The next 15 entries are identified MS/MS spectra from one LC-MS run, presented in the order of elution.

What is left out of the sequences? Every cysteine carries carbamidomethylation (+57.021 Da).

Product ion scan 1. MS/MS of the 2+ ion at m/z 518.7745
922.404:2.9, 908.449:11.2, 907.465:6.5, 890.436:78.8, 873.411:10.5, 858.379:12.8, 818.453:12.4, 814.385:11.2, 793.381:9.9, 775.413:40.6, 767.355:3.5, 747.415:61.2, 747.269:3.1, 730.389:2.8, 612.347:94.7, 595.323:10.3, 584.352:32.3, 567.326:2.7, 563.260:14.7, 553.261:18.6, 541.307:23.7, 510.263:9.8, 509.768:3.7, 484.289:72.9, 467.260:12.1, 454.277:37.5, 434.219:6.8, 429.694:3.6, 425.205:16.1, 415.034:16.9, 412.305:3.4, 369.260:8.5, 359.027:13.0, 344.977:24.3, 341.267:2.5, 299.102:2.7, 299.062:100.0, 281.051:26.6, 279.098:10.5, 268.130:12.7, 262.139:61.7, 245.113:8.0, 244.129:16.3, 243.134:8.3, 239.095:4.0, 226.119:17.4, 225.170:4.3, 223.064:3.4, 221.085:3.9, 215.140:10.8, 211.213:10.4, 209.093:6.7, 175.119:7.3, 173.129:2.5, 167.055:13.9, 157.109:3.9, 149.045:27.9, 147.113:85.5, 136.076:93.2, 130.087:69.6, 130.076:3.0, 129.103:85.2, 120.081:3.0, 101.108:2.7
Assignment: RIVDGAYDK, 99%
Precursor mass error: -0.4 ppm; Backbone bonds with an ion: 7 of 8; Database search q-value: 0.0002
Interpreted peaks:
| m/z | ion |
|---|---|
| 101.108 | imm(K) |
| 129.103 | y1-H2O |
| 130.087 | y1-NH3 |
| 136.076 | imm(Y) |
| 147.113 | y1 |
| 244.129 | y2-H2O |
| 245.113 | y2-NH3 |
| 262.139 | y2 |
| 268.130 | y5-H2O^2+ |
| 279.098 | internal YD |
| 341.267 | a3 |
| 369.260 | b3 |
| 425.205 | y3 |
| 467.260 | b4-NH3 |
| 484.289 | b4 |
| 509.768 | p-H2O^2+ |
| 510.263 | p-NH3^2+ |
| 541.307 | b5 |
| 553.261 | y5 |
| 584.352 | a6 |
| 595.323 | b6-NH3 |
| 612.347 | b6 |
| 747.415 | a7 |
| 767.355 | y7 |
| 775.413 | b7 |
| 873.411 | b8-NH3 |
| 890.436 | b8 |

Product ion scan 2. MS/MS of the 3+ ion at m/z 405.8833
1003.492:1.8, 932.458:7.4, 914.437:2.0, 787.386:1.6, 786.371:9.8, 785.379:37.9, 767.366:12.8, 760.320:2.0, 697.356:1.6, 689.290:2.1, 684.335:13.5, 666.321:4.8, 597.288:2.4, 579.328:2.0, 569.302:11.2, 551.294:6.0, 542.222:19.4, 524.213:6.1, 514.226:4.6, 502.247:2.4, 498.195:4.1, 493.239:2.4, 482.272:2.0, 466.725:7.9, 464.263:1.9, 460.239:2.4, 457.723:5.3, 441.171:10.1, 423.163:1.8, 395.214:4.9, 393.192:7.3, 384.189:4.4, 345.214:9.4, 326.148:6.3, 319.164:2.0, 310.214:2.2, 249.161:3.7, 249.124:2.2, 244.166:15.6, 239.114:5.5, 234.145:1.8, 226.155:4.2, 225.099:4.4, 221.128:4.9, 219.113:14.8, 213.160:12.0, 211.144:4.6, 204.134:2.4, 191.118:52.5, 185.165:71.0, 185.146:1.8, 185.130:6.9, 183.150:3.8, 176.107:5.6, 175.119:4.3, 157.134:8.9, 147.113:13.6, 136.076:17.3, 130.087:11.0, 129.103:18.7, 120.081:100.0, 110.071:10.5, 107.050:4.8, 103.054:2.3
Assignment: VIAFTDSHTPK, 99%
Precursor mass error: -1.2 ppm; Backbone bonds with an ion: 9 of 10; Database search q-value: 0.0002
Interpreted peaks:
| m/z | ion |
|---|---|
| 110.071 | imm(H) |
| 120.081 | imm(F) |
| 129.103 | y1-H2O |
| 130.087 | y1-NH3 |
| 147.113 | y1 |
| 157.134 | internal IA-CO |
| 185.130 | internal IA |
| 185.165 | a2 |
| 191.118 | internal AF-CO |
| 213.160 | b2 |
| 219.113 | internal AF |
| 221.128 | internal FT-CO |
| 225.099 | internal SH |
| 226.155 | y2-H2O |
| 239.114 | internal HT |
| 244.166 | y2 |
| 249.124 | internal FT |
| 326.148 | internal SHT |
| 345.214 | y3 |
| 384.189 | y7-H2O^2+ |
| 393.192 | y7^2+ |
| 441.171 | internal TDSH |
| 457.723 | y8-H2O^2+ |
| 464.263 | y4-H2O |
| 466.725 | y8^2+ |
| 482.272 | y4 |
| 493.239 | y9-H2O^2+ |
| 502.247 | y9^2+ |
| 551.294 | y5-H2O |
| 569.302 | y5 |
| 666.321 | y6-H2O |
| 684.335 | y6 |
| 767.366 | y7-H2O |
| 785.379 | y7 |
| 914.437 | y8-H2O |
| 932.458 | y8 |
| 1003.492 | y9 |

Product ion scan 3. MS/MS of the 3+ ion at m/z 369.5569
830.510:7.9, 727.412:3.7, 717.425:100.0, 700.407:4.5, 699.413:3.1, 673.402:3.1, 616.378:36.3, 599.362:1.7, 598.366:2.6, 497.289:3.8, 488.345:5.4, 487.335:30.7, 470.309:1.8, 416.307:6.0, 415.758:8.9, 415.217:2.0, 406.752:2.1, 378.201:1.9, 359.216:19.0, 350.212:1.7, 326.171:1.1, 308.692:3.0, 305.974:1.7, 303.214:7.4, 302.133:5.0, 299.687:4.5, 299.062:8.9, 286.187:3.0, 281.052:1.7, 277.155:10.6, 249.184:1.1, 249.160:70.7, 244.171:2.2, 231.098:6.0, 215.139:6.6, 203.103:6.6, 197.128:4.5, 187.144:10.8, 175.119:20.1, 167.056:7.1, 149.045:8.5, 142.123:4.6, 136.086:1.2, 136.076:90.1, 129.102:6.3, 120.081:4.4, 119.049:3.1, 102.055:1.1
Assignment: IYITEAIKR, 99%
Precursor mass error: -0.6 ppm; Backbone bonds with an ion: 7 of 8; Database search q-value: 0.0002
Interpreted peaks:
| m/z | ion |
|---|---|
| 102.055 | imm(E) |
| 136.076 | imm(Y) |
| 175.119 | y1 |
| 187.144 | internal IT-CO |
| 197.128 | internal IT-H2O |
| 203.103 | internal TE-CO |
| 215.139 | internal IT |
| 231.098 | internal TE |
| 244.171 | y4^2+ |
| 249.160 | a2 |
| 277.155 | b2 |
| 286.187 | y2-NH3 |
| 299.687 | y5-H2O^2+ |
| 302.133 | internal TEA |
| 303.214 | y2 |
| 308.692 | y5^2+ |
| 350.212 | y6-H2O^2+ |
| 359.216 | y6^2+ |
| 378.201 | internal YIT |
| 406.752 | y7-H2O^2+ |
| 415.217 | internal ITEA |
| 415.758 | y7^2+ |
| 470.309 | y4-NH3 |
| 487.335 | y4 |
| 497.289 | y8^2+ |
| 598.366 | y5-H2O |
| 616.378 | y5 |
| 699.413 | y6-H2O |
| 717.425 | y6 |
| 830.510 | y7 |

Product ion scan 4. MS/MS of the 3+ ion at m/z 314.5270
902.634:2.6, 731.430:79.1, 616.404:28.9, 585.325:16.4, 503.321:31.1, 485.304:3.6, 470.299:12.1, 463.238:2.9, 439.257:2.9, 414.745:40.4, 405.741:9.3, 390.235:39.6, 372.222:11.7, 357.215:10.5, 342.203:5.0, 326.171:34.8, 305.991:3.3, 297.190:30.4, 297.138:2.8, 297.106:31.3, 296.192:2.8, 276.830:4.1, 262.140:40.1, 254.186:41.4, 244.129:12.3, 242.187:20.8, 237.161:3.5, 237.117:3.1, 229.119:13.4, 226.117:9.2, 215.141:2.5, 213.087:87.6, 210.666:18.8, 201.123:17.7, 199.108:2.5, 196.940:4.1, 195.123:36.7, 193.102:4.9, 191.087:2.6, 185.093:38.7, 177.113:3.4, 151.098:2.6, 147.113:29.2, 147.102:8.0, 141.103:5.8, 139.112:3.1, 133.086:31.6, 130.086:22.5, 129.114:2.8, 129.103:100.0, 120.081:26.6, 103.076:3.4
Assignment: IPDILKDK, 99%
Precursor mass error: -0.2 ppm; Backbone bonds with an ion: 7 of 7; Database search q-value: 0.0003
Interpreted peaks:
| m/z | ion |
|---|---|
| 129.103 | y1-H2O |
| 130.086 | y1-NH3 |
| 147.113 | y1 |
| 244.129 | y2-H2O |
| 262.140 | y2 |
| 276.830 | y7^3+ |
| 326.171 | b3 |
| 342.203 | internal DIL |
| 357.215 | y6-H2O^2+ |
| 372.222 | y3-H2O |
| 390.235 | y3 |
| 405.741 | y7-H2O^2+ |
| 414.745 | y7^2+ |
| 439.257 | b4 |
| 470.299 | internal DILK |
| 485.304 | y4-H2O |
| 503.321 | y4 |
| 616.404 | y5 |
| 731.430 | y6 |

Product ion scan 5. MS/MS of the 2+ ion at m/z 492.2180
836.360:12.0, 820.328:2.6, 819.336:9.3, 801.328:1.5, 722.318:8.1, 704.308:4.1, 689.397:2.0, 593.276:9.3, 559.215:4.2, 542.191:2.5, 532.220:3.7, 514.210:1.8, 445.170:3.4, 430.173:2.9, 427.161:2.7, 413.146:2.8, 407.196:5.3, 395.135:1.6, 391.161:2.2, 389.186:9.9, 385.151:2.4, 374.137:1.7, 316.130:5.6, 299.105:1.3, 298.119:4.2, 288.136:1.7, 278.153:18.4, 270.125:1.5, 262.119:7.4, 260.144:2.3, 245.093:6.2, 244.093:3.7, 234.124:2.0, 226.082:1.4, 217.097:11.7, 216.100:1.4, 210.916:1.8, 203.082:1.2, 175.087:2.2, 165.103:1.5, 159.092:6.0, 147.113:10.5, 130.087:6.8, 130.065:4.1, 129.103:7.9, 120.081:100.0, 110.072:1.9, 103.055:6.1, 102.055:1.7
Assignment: FNEWEMK, 99%
Precursor mass error: -0.4 ppm; Backbone bonds with an ion: 6 of 6; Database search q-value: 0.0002
Interpreted peaks:
| m/z | ion |
|---|---|
| 102.055 | imm(E) |
| 120.081 | imm(F) |
| 129.103 | y1-H2O |
| 130.087 | y1-NH3 |
| 147.113 | y1 |
| 159.092 | imm(W) |
| 216.100 | internal NE-CO |
| 226.082 | internal NE-H2O |
| 234.124 | a2 |
| 244.093 | internal NE |
| 245.093 | b2-NH3 |
| 260.144 | y2-H2O |
| 262.119 | b2 |
| 278.153 | y2 |
| 288.136 | y4-H2O^2+ |
| 298.119 | internal EW-H2O |
| 316.130 | internal EW |
| 374.137 | b3-NH3 |
| 389.186 | y3-H2O |
| 391.161 | b3 |
| 407.196 | y3 |
| 427.161 | internal EWE-H2O |
| 430.173 | internal NEW |
| 445.170 | internal EWE |
| 559.215 | internal NEWE |
| 593.276 | y4 |
| 704.308 | y5-H2O |
| 722.318 | y5 |
| 819.336 | y6-NH3 |
| 836.360 | y6 |

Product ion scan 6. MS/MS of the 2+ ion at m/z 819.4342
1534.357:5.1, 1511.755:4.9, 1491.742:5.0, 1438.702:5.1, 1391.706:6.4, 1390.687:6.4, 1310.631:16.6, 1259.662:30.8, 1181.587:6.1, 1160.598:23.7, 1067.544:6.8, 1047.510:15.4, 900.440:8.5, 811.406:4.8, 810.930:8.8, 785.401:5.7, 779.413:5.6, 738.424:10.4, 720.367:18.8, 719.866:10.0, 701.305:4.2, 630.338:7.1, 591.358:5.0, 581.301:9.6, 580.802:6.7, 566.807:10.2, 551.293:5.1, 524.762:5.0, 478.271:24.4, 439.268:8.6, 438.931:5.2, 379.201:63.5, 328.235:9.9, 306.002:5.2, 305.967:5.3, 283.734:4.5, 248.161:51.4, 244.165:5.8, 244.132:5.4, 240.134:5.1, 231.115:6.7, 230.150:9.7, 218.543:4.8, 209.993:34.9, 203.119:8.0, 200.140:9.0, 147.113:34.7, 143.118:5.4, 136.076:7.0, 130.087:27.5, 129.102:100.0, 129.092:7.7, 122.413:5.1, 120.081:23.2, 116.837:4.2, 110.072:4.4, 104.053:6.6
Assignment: KAKEDNVDFIVMTK, 99%
Precursor mass error: +2.7 ppm; Backbone bonds with an ion: 9 of 13; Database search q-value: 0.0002
Interpreted peaks:
| m/z | ion |
|---|---|
| 104.053 | imm(M) |
| 120.081 | imm(F) |
| 129.102 | y1-H2O |
| 130.087 | y1-NH3 |
| 147.113 | y1 |
| 200.140 | b2 |
| 203.119 | internal VM-CO |
| 230.150 | y2-H2O |
| 231.115 | internal VM |
| 248.161 | y2 |
| 328.235 | b3 |
| 379.201 | y3 |
| 439.268 | b4-H2O |
| 478.271 | y4 |
| 580.802 | b10^2+ |
| 581.301 | b10^2+ 13C |
| 591.358 | y5 |
| 630.338 | b11^2+ |
| 719.866 | y12^2+ |
| 738.424 | y6 |
| 810.930 | p-NH3^2+ |
| 900.440 | b8 |
| 1047.510 | b9 |
| 1160.598 | b10 |
| 1181.587 | y10 |
| 1259.662 | b11 |
| 1310.631 | y11 |
| 1491.742 | b13 |

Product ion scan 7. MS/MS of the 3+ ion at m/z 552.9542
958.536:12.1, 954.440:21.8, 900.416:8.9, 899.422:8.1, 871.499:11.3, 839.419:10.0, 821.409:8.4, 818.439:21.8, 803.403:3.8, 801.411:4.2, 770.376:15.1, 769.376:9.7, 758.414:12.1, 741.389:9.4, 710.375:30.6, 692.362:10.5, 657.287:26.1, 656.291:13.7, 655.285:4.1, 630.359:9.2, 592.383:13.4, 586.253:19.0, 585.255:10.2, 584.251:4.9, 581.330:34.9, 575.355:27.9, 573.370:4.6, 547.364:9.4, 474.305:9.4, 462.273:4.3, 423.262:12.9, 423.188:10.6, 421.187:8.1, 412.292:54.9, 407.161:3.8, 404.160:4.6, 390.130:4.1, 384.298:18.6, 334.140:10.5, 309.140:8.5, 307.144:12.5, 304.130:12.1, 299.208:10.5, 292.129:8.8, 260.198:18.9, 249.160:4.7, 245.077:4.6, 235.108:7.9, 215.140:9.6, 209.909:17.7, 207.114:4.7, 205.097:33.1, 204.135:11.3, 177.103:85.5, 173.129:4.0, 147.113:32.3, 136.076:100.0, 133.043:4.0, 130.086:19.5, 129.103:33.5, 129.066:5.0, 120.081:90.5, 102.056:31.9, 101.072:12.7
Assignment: KGLIYQDEEGTYLK, 99%
Precursor mass error: +0.1 ppm; Backbone bonds with an ion: 10 of 13; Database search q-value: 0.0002
Interpreted peaks:
| m/z | ion |
|---|---|
| 101.072 | imm(Q) |
| 102.056 | imm(E) |
| 129.103 | y1-H2O |
| 130.086 | y1-NH3 |
| 136.076 | imm(Y) |
| 147.113 | y1 |
| 260.198 | y2 |
| 299.208 | b3 |
| 384.298 | a4 |
| 412.292 | b4 |
| 423.262 | y3 |
| 547.364 | a5 |
| 575.355 | b5 |
| 581.330 | y5 |
| 692.362 | y6-H2O |
| 710.375 | y6 |
| 801.411 | b7-NH3 |
| 818.439 | b7 |
| 821.409 | y7-H2O |
| 839.419 | y7 |
| 954.440 | y8 |
Probably mixed in: FSLQQNALGK, charge 2, m/z 553.31; its peaks: y2 204.135, b2 235.108, y6 630.359, y7 758.414, y8 871.499, y9 958.536

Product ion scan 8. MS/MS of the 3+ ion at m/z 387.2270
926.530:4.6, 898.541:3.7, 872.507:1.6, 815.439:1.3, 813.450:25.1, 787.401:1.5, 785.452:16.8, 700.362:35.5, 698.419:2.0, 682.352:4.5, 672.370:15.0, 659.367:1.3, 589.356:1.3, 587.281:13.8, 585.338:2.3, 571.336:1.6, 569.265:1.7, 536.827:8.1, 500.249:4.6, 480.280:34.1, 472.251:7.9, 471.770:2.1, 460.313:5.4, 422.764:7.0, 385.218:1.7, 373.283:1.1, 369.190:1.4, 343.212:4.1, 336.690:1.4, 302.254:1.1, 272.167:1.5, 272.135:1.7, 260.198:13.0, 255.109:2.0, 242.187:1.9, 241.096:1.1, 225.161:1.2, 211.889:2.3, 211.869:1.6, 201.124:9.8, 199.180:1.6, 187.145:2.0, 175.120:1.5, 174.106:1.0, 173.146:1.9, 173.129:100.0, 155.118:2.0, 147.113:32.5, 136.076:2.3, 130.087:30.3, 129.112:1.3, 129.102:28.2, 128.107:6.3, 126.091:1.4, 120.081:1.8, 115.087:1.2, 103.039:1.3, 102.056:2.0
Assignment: SLDRVESLLK, 99%
Precursor mass error: -1.4 ppm; Backbone bonds with an ion: 9 of 9; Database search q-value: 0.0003
Interpreted peaks:
| m/z | ion |
|---|---|
| 102.056 | imm(E) |
| 129.102 | y1-H2O |
| 129.112 | imm(R) |
| 130.087 | y1-NH3 |
| 147.113 | y1 |
| 173.129 | a2 |
| 187.145 | y3^2+ |
| 201.124 | b2 |
| 242.187 | y2-H2O |
| 260.198 | y2 |
| 272.135 | internal DR |
| 373.283 | y3 |
| 385.218 | internal LDR |
| 422.764 | y7^2+ |
| 460.313 | y4 |
| 471.770 | y8-NH3^2+ |
| 472.251 | b4 |
| 480.280 | y8^2+ |
| 500.249 | internal DRVE |
| 536.827 | y9^2+ |
| 589.356 | y5 |
| 672.370 | a6 |
| 682.352 | b6-H2O |
| 700.362 | b6 |
| 787.401 | b7 |

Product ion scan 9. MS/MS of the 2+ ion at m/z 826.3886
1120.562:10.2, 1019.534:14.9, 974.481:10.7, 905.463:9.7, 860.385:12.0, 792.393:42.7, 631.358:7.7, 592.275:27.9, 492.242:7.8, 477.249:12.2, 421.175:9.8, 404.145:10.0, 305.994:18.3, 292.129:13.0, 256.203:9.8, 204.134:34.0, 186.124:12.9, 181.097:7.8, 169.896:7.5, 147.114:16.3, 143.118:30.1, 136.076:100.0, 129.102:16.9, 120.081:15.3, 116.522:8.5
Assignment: (-17.03)-QEYQTNLTVDCIGK, 99%
Precursor mass error: +4.1 ppm; Backbone bonds with an ion: 9 of 13; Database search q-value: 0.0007
Interpreted peaks:
| m/z | ion |
|---|---|
| 129.102 | y1-H2O |
| 136.076 | imm(Y) |
| 147.114 | y1 |
| 186.124 | y2-H2O |
| 204.134 | y2 |
| 292.129 | internal YQ |
| 404.145 | b3 |
| 421.175 | internal EYQ |
| 477.249 | y4 |
| 592.275 | y5 |
| 792.393 | y7 |
| 860.385 | b7 |
| 905.463 | y8 |
| 1019.534 | y9 |
| 1120.562 | y10 |

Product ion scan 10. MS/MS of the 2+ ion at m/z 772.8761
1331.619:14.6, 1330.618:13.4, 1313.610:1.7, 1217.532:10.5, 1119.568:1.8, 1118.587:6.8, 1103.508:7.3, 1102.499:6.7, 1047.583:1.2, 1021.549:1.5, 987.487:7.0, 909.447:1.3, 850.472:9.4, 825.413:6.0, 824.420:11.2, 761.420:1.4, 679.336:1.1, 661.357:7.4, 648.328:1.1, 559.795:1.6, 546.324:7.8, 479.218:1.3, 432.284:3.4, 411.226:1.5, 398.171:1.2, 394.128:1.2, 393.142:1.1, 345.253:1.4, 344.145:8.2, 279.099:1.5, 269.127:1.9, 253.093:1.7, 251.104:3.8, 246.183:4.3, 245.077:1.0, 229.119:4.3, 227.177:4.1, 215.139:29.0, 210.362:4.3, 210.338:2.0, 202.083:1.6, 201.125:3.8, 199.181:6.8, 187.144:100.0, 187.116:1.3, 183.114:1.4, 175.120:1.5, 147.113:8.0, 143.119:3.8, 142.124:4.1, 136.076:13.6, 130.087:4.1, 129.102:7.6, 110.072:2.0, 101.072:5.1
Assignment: TILDDYYDNSVVK, 99%
Precursor mass error: -1.9 ppm; Backbone bonds with an ion: 11 of 12; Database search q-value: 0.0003
Interpreted peaks:
| m/z | ion |
|---|---|
| 129.102 | y1-H2O |
| 130.087 | y1-NH3 |
| 136.076 | imm(Y) |
| 147.113 | y1 |
| 187.144 | a2 |
| 199.181 | internal IL-CO |
| 201.125 | internal LD-CO |
| 202.083 | internal NS |
| 215.139 | b2 |
| 227.177 | internal IL |
| 229.119 | internal LD |
| 246.183 | y2 |
| 251.104 | internal DY-CO |
| 279.099 | internal DY |
| 344.145 | internal LDD |
| 345.253 | y3 |
| 393.142 | internal YDN |
| 394.128 | internal DDY |
| 432.284 | y4 |
| 546.324 | y5 |
| 661.357 | y6 |
| 824.420 | y7 |
| 987.487 | y8 |
| 1102.499 | y9 |
| 1103.508 | y9 13C |
| 1217.532 | y10 |
| 1313.610 | y11-NH3 |
| 1330.618 | y11 |
| 1331.619 | y11 13C |

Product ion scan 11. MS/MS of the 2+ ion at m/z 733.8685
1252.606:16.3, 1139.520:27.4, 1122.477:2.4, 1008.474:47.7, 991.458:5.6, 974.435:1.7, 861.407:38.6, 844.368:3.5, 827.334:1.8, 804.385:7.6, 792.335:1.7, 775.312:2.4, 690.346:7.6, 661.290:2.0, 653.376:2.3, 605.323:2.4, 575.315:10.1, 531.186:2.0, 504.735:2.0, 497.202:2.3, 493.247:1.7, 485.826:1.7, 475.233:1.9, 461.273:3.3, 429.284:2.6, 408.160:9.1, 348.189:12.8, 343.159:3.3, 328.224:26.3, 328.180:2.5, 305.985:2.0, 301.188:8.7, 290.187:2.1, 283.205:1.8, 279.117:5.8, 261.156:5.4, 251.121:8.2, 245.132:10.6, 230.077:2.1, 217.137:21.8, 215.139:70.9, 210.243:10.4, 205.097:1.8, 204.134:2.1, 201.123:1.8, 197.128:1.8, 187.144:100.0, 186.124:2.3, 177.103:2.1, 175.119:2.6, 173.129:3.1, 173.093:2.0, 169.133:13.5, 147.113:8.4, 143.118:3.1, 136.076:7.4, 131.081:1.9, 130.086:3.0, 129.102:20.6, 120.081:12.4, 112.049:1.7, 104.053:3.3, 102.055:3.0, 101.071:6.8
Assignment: TIIMFGNDNLSNK, 99%
Precursor mass error: -0.7 ppm; Backbone bonds with an ion: 11 of 12; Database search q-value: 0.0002
Interpreted peaks:
| m/z | ion |
|---|---|
| 104.053 | imm(M) |
| 120.081 | imm(F) |
| 129.102 | y1-H2O |
| 130.086 | y1-NH3 |
| 147.113 | y1 |
| 173.129 | internal LS-CO |
| 177.103 | internal FG-CO |
| 187.144 | a2 |
| 197.128 | b2-H2O |
| 201.123 | internal LS |
| 205.097 | internal FG |
| 215.139 | b2 |
| 217.137 | internal IM-CO |
| 230.077 | internal ND |
| 245.132 | internal IM |
| 251.121 | internal MF-CO |
| 261.156 | y2 |
| 279.117 | internal MF |
| 328.224 | b3 |
| 343.159 | internal DNL |
| 348.189 | y3 |
| 461.273 | y4 |
| 575.315 | y5 |
| 690.346 | y6 |
| 804.385 | y7 |
| 861.407 | y8 |
| 991.458 | y9-NH3 |
| 1008.474 | y9 |
| 1139.520 | y10 |
| 1252.606 | y11 |

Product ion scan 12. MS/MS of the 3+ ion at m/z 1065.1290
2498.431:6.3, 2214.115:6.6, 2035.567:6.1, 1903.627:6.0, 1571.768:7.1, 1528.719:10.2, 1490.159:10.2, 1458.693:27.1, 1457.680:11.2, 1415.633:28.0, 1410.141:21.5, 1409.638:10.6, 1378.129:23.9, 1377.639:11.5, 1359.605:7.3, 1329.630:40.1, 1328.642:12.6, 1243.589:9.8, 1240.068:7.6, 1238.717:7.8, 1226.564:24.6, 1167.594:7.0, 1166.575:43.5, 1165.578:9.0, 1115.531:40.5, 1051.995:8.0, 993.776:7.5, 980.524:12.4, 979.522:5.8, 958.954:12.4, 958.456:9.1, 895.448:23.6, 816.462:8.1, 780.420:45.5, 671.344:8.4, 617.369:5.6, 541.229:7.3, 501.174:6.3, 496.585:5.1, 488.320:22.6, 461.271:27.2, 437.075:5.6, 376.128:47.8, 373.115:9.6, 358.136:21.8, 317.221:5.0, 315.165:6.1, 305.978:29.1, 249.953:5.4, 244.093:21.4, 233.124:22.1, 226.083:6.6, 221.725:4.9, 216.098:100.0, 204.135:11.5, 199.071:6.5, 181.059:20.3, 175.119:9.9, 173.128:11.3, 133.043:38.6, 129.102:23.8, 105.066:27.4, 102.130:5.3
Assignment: SQCPDQM(+15.99)TQWGSKDLGDQGYDYESILR, 90%
Precursor mass error: -3.5 ppm; Backbone bonds with an ion: 12 of 26; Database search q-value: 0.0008
Interpreted peaks:
| m/z | ion |
|---|---|
| 133.043 | imm(C(cam)) |
| 175.119 | y1 |
| 199.071 | b2-NH3 |
| 216.098 | b2 |
| 358.136 | internal GDQG |
| 373.115 | internal CPD |
| 376.128 | b3 |
| 488.320 | y4 |
| 501.174 | internal QCPD |
| 617.369 | y5 |
| 780.420 | y6 |
| 895.448 | y7 |
| 958.456 | y17^2+ |
| 958.954 | y17^2+ 13C |
| 1115.531 | y9 |
| 1226.564 | y10-NH3 |
| 1243.589 | y10 |
| 1377.639 | y24-CH4SO^2+ |
| 1378.129 | y24-CH4SO^2+ 13C |
| 1409.638 | y24^2+ |
| 1410.141 | y24^2+ 13C |
| 1415.633 | y12 |
| 1528.719 | y13 |
Probably mixed in: SINENLEYGEYGANLGSLGK, charge 2, m/z 1064.52; its peaks: y2 204.135, b3 315.165, y5 461.271, y9 816.462, y10 979.522, y12 1165.578, y13 1328.642

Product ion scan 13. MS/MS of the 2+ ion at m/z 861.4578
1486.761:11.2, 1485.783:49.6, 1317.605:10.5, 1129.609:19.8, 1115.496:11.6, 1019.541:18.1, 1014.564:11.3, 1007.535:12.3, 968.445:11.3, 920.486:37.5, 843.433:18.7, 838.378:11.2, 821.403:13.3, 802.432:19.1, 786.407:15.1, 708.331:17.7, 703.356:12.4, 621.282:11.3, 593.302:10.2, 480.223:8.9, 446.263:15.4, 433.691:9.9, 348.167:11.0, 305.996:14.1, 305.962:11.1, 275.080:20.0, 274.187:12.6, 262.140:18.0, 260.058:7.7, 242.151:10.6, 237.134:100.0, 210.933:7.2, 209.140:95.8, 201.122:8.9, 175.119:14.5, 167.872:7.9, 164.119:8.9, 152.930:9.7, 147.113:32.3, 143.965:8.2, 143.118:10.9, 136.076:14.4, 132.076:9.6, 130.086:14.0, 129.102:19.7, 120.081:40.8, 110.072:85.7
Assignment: HVENIDIVVQEALDK, 99%
Precursor mass error: +0.9 ppm; Backbone bonds with an ion: 10 of 14; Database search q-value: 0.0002
Interpreted peaks:
| m/z | ion |
|---|---|
| 110.072 | imm(H) |
| 129.102 | y1-H2O |
| 130.086 | y1-NH3 |
| 147.113 | y1 |
| 209.140 | a2 |
| 237.134 | b2 |
| 262.140 | y2 |
| 348.167 | b3-H2O |
| 446.263 | y4 |
| 480.223 | b4 |
| 593.302 | b5 |
| 703.356 | y6 |
| 708.331 | b6 |
| 802.432 | y7 |
| 821.403 | b7 |
| 920.486 | b8 |
| 1019.541 | b9 |
| 1129.609 | y10 |
| 1485.783 | y13 |

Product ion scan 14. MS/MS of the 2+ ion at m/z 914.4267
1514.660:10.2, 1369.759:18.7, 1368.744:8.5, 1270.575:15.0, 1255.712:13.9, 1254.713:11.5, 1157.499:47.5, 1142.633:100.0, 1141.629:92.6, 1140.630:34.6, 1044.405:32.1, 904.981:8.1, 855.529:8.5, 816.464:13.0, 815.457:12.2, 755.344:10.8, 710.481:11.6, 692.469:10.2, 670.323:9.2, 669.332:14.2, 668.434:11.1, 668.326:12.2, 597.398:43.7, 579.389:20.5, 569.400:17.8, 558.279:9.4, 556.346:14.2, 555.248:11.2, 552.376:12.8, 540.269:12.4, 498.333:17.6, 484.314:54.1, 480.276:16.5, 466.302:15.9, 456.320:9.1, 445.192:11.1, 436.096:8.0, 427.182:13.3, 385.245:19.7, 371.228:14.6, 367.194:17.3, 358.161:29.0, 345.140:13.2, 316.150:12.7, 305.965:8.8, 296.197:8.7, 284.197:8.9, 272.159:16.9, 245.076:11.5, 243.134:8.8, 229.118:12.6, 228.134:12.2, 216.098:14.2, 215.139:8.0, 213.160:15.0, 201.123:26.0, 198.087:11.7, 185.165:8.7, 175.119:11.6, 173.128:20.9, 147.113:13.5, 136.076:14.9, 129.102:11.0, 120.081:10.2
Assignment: LSLDEILECCDIGYK, 99%
Precursor mass error: -2.3 ppm; Backbone bonds with an ion: 9 of 14; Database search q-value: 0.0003
Interpreted peaks:
| m/z | ion |
|---|---|
| 129.102 | y1-H2O |
| 136.076 | imm(Y) |
| 147.113 | y1 |
| 173.128 | a2 |
| 201.123 | b2 |
| 296.197 | b3-H2O |
| 316.150 | internal SLD |
| 358.161 | internal LDE |
| 367.194 | y3 |
| 436.096 | internal CCD |
| 445.192 | internal SLDE |
| 480.276 | y4 |
| 540.269 | b5-H2O |
| 558.279 | b5 |
| 755.344 | y6 |
| 1044.405 | y8 |
| 1157.499 | y9 |
| 1270.575 | y10 |
| 1514.660 | y12 |

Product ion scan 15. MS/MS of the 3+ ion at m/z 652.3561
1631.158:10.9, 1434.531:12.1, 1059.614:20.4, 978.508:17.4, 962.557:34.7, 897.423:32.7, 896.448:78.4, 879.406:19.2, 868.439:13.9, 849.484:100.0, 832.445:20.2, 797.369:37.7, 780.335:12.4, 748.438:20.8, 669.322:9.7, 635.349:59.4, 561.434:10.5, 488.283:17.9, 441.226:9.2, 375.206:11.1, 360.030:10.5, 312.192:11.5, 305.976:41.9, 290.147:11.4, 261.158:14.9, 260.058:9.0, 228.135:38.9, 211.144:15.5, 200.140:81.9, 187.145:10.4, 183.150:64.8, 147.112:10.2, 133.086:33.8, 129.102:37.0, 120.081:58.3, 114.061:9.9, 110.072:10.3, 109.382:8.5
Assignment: NLNNHFGVPLTLFNLNK, 99%
Precursor mass error: +2.0 ppm; Backbone bonds with an ion: 10 of 16; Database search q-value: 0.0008
Interpreted peaks:
| m/z | ion |
|---|---|
| 110.072 | imm(H) |
| 120.081 | imm(F) |
| 129.102 | y1-H2O |
| 147.112 | y1 |
| 183.150 | internal PL-CO |
| 200.140 | a2 |
| 211.144 | internal PL |
| 228.135 | b2 |
| 261.158 | y2 |
| 312.192 | internal PLT |
| 375.206 | internal LFN |
| 441.226 | internal HFGV |
| 488.283 | y4 |
| 635.349 | y5 |
| 748.438 | y6 |
| 780.335 | b7-NH3 |
| 797.369 | b7 |
| 832.445 | y7-NH3 |
| 849.484 | y7 |
| 868.439 | a8 |
| 879.406 | b8-NH3 |
| 896.448 | b8 |
| 962.557 | y8 |
| 1059.614 | y9 |

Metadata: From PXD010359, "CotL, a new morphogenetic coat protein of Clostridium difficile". Material from Clostridioides difficile 630 was analysed. Conditions of this sample: strain: 630; material: spores; extract: total spore proteins, urea 8 M. Enzymatic digestion was performed using trypsin. Peptides were fragmented with HCD and the spectra were recorded on Q Exactive HF.